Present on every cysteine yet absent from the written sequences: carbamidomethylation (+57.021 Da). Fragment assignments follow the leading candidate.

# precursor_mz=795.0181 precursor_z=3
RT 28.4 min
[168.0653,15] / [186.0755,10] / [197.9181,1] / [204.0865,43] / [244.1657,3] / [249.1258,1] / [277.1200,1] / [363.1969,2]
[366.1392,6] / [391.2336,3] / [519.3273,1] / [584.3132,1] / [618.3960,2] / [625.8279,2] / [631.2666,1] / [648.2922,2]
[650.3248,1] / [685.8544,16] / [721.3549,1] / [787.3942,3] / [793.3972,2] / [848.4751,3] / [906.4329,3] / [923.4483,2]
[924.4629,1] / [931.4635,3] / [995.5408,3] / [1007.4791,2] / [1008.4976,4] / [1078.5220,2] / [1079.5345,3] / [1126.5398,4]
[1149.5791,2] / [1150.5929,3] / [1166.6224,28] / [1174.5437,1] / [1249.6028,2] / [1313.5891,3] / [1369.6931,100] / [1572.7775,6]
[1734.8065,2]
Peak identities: 244.1657 = y2, 391.2336 = y3, 519.3273 = y4, 618.3960 = y5, 848.4751 = y7, 995.5408 = y8, 648.2922 = b6, 923.4483 = b8, 631.2666 = b6-NH3, 906.4329 = b8-NH3, 168.0653 = ox HexNAc-2H2O, 186.0755 = ox HexNAc-H2O, 204.0865 = ox HexNAc, 366.1392 = ox HexHexNAc, 1166.6224 = Y0, 1369.6931 = Y1, 1572.7775 = Y2, 1734.8065 = Y3
Proposed sequence: GN[+1216.4229]FTEVKFPK
Reliability: 90%
Monoisotopic mass: 2382.0360 Da | Matched intensity: 79% | Backbone bonds with an ion: 6 of 9 | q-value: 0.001 | From protein: Uncharacterized protein (SMACR_05542, A0A8S9A1P9) | Protein's organism: Sordaria macrospora

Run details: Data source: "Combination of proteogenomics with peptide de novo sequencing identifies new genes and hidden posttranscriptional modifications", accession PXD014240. Sample organism: Sordaria macrospora. Sample details: strain: R19027 (wild type); genotype: wild type; genome: PRJNA391581; material: mycelium; time: 7 days; medium: BMM liquid medium; method: trypsin digestion, pH 8. The proteins underwent trypsin digestion.